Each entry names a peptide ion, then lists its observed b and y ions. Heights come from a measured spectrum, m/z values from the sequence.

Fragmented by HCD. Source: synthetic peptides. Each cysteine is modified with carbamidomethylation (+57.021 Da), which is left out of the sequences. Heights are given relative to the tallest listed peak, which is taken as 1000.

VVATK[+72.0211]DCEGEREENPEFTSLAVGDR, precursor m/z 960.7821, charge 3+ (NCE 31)
175.1190: 403 y1
199.1441: 1000 b2
270.1812: 109 b3
290.1459: 34 y2
347.1674: 181 y3
371.2289: 56 b4
409.7220: 13 y8²⁺
423.7049: 21 b7²⁺
446.2358: 122 y4
488.2262: 7 b8²⁺
516.7369: 40 b9²⁺
517.2729: 243 y5
571.3450: 58 b5
596.3038: 192 y11²⁺
630.3569: 84 y6
653.3253: 23 y12²⁺
686.3719: 20 b6
717.3890: 194 y7
818.4366: 430 y8
860.4185: 138 y15²⁺
924.9398: 38 y16²⁺
953.4505: 199 y17²⁺
965.5051: 413 y9
1017.9718: 114 y18²⁺
1032.4667: 20 b9
1094.5476: 49 y10
1097.9871: 37 y19²⁺
1191.6005: 260 y11
1305.6433: 67 y12
1563.7285: 29 y14
1689.7384: 23 b14

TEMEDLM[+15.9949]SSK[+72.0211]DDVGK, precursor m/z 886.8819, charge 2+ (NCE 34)
147.1128: 135 y1
204.1343: 454 y2
231.0975: 1000 b2
303.2027: 148 y3
362.1380: 144 b3
418.2296: 171 y4
533.2566: 192 y5
606.2076: 77 b5
733.3727: 221 y6
820.4047: 294 y7
907.4367: 601 y8
1054.4722: 281 y9
1167.5562: 109 y10
1282.5831: 241 y11
1411.6257: 97 y12

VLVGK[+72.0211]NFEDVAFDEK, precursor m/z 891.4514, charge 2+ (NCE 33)
147.1128: 257 y1
213.1598: 1000 b2
276.1554: 279 y2
312.2282: 42 b3
369.2496: 26 b4
391.1823: 263 y3
538.2507: 348 y4
569.3657: 57 b5
609.2878: 499 y5
683.4086: 49 b6
708.3563: 238 y6
823.3832: 278 y7
952.4258: 250 y8
1099.4943: 362 y9
1213.5371: 500 y10
1413.6532: 91 y11
1470.6747: 440 y12
1569.7432: 149 y13

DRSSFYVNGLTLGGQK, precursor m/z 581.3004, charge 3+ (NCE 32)
138.0893: 12 y2²⁺
147.1128: 238 y1
180.0873: 5 b3²⁺
275.1714: 30 y2
332.1928: 66 y3
358.7187: 8 y7²⁺
378.6692: 43 b6²⁺
389.2143: 367 y4
446.1994: 49 b4
485.2249: 20 b8²⁺
502.2984: 276 y5
575.3168: 21 y11²⁺
593.2678: 662 b5
603.3461: 598 y6
716.4301: 174 y7
734.3650: 40 b14²⁺
756.3311: 1000 b6
773.4516: 167 y8
798.3943: 5 b15²⁺
855.3995: 189 b7
986.5629: 12 y10

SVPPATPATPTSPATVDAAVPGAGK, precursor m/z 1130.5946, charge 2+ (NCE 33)
147.1128: 8 y1
187.1077: 25 b2
204.1343: 49 y2
275.1714: 44 y3
284.1605: 20 b3
332.1928: 49 y4
381.2133: 4 b4
429.2456: 1000 y5
528.3140: 83 y6
553.2980: 51 b6
599.3511: 37 y7
670.3882: 54 y8
719.8804: 18 y16²⁺
785.4152: 40 y9
822.4356: 24 b9
854.4492: 15 y19²⁺
884.4836: 11 y10
904.9731: 9 y20²⁺
985.5313: 18 y11
989.0180: 6 y22²⁺
1037.5444: 391 y23²⁺
1107.5681: 9 b12
1153.6212: 61 y13
1240.6532: 13 y14
1341.7009: 8 y15
1438.7537: 153 y16
1539.8013: 21 y17
1610.8384: 11 y18
1707.8912: 130 y19
1808.9388: 7 y20
1977.0287: 14 y22

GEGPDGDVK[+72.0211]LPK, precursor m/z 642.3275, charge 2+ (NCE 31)
147.1128: 214 y1
187.0713: 307 b2
244.0928: 111 b3
244.1656: 1000 y2
341.1456: 21 b4
357.2496: 253 y3
456.1725: 22 b5
520.7848: 764 y9²⁺
549.2955: 302 y10²⁺
557.3657: 256 y4
628.2209: 7 b7
656.4341: 251 y5
771.4611: 119 y6
828.4825: 341 y7
943.5095: 313 y8
1040.4895: 33 b10
1040.5623: 94 y9
1097.5837: 197 y10
1226.6263: 1 y11

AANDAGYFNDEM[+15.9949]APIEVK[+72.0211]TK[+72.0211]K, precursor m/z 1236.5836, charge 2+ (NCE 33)
147.1128: 116 y1
257.1244: 120 b3
347.2289: 417 y2
372.1514: 195 b4
448.2766: 432 y3
500.2100: 166 b6
648.3926: 706 y4
747.4611: 360 y5
876.5037: 464 y6
1086.6405: 1000 y8
1157.6776: 335 y9
1433.7556: 185 y11

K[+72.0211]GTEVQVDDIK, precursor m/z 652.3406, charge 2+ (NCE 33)
147.1128: 650 y1
258.1448: 834 b2
260.1969: 777 y2
359.1925: 708 b3
375.2238: 250 y3
488.2351: 267 b4
490.2508: 536 y4
587.3035: 155 b5
589.3192: 490 y5
715.3621: 129 b6
717.3777: 603 y6
814.4305: 70 b7
816.4462: 812 y7
945.4888: 544 y8
1044.4844: 125 b9
1046.5364: 753 y9
1103.5579: 1000 y10

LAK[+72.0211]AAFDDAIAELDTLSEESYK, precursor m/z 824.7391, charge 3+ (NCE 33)
147.1128: 615 y1
397.2082: 419 y3
527.3188: 445 b5
742.3254: 1000 y6
855.4094: 577 y7
904.4411: 340 b8
956.4571: 316 y8
975.4782: 751 b9
1071.4840: 771 y9
1184.5681: 305 y10
1384.6478: 375 y12

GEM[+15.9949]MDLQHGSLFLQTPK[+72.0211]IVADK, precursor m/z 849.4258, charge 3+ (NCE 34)
147.1128: 622 y1
187.0713: 208 b2
262.1397: 131 y2
333.1768: 310 y3
334.1067: 133 b3
421.7527: 318 y7²⁺
432.2453: 317 y4
472.2766: 89 y8²⁺
545.3293: 184 y5
608.2603: 97 b11²⁺
745.4454: 141 y6
842.4982: 1000 y7
943.5459: 417 y8
1041.5652: 178 y18²⁺
1071.6045: 130 y9
1102.4292: 130 b10
1184.6885: 178 y10
1215.5133: 298 b11
1362.5817: 191 b12

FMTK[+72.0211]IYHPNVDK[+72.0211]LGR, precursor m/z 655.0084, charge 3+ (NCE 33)
175.1190: 48 y1
232.1404: 29 y2
279.1162: 96 b2
345.2245: 25 y3
380.1638: 19 b3
485.7694: 144 y8²⁺
545.3406: 161 y4
554.2989: 127 y9²⁺
635.8306: 63 y10²⁺
660.3675: 86 y5
692.3726: 122 y11²⁺
693.3640: 29 b5
759.4359: 71 y6
792.4307: 170 y12²⁺
842.9545: 356 y13²⁺
866.4424: 11 b13²⁺
873.4789: 115 y7
908.4747: 72 y14²⁺
970.5316: 1000 y8
1107.5906: 175 y9
1270.6538: 152 y10
1383.7379: 59 y11

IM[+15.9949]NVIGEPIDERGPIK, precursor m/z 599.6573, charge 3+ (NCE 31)
147.1128: 1000 y1
260.1969: 102 y2
261.1267: 181 b2
375.1697: 187 b3
414.2711: 58 y4
474.2381: 183 b4
512.7929: 406 y9²⁺
570.3722: 143 y5
577.3142: 59 y10²⁺
587.3221: 35 b5
605.8250: 59 y11²⁺
644.3436: 110 b6
662.3670: 603 y12²⁺
699.4148: 55 y6
711.9012: 82 y13²⁺
768.9227: 124 y14²⁺
814.4418: 211 y7
1024.5786: 366 y9
1210.6426: 157 y11
1323.7267: 36 y12

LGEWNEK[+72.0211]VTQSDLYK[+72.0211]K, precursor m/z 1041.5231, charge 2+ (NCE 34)
147.1128: 215 y1
171.1128: 242 b2
300.1554: 380 b3
347.2289: 722 y2
486.2347: 108 b4
510.2922: 306 y3
600.2776: 111 b5
623.3763: 291 y4
738.4033: 203 y5
825.4352: 349 y6
929.4363: 72 b7
953.4938: 201 y7
1054.5415: 1000 y8
1153.6100: 629 y9
1353.7261: 430 y10
1482.7686: 188 y11
1596.8115: 294 y12